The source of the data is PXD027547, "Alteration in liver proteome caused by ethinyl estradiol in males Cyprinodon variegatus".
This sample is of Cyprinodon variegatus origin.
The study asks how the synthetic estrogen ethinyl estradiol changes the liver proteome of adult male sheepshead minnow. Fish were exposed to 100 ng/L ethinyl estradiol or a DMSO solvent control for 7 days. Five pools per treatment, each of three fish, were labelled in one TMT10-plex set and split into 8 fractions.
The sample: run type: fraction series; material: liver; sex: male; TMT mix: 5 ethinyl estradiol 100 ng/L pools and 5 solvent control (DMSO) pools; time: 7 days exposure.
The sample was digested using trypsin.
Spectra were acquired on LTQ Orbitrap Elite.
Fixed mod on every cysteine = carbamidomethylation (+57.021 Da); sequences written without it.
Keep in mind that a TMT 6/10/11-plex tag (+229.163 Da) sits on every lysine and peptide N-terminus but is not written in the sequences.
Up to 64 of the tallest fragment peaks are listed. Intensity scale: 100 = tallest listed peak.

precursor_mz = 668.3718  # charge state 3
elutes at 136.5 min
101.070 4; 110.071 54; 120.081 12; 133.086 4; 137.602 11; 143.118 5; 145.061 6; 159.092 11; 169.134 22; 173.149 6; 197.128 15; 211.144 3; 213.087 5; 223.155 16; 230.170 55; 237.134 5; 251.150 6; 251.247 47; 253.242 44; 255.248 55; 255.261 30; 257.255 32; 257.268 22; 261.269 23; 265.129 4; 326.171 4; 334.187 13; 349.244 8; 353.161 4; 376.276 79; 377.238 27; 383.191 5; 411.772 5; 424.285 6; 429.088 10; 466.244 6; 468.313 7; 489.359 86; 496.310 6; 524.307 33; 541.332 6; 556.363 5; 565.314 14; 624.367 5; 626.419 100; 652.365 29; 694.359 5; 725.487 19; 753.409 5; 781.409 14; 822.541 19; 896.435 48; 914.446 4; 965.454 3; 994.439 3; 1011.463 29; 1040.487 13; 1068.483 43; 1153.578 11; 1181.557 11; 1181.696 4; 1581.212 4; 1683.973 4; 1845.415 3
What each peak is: y1 +K = 376.28, y2 +I = 489.36, y3 +H = 626.42, y4 +V = 725.49, y5 +P = 822.54, y5++ = 411.77, y6++ +L = 468.31, b1 +F = 377.24, b2 +F = 524.31, b3 +Q = 652.37, b4 +E = 781.41, b5 +D = 896.44, b6 +N(deam) = 1011.46, b7 +G = 1068.48, b8 +L = 1181.56, b6-NH3 = 994.44, a1 = 349.24, a2 = 496.31, a3 = 624.37, a4 = 753.41, a7 = 1040.49, a8 = 1153.58, int(PV-CO) = 169.13, int(PV) = 197.13, int(LP) = 211.14, int(HI-CO) = 223.16, int(VH) = 237.13, int(HI) = 251.15, int(PVH) = 334.19, int(N(deam)GLP) = 383.19, imm(Q) = 101.07, imm(H) = 110.07, imm(F) = 120.08, cleaved tag = 230.17
Peptide call: FFQEDN(deam)GLPVHIK
Posterior probability: 99%
Formula: C88[13C]8H145N19[15N]2O25
Theoretical neutral mass: 2002.0930 Da
Explained intensity: 68%
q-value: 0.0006
Source protein: Cytochrome c oxidase subunit 7A1, mitochondrial (A0A3Q2FM07)
Observed mass: 2002.094 Da